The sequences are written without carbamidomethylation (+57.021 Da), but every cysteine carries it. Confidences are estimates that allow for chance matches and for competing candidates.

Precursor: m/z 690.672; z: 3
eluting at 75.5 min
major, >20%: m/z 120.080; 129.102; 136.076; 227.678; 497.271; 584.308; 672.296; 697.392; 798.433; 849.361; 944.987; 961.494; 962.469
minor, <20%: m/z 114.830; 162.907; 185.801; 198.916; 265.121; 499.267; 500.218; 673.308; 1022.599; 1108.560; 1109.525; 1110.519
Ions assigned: 497.271 y5; 584.308 y6; 697.392 y7; 798.433 y8; 961.494 y9; 1108.560 y10; 849.361 b7; 1109.525 b9; 962.469 b17++; 129.102 y1-H2O; 120.080 imm. F; 136.076 imm. Y; 1110.519 b9 iso1
Shortlist:
1. DKPTYDEIFYTLSPVN[Ammonia-loss]GK - 35%
Observed mass: 2068.994 Da

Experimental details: Species of origin: Homo sapiens. Enzyme: trypsin. Fragmentation: HCD; instrument: Orbitrap Exploris 480.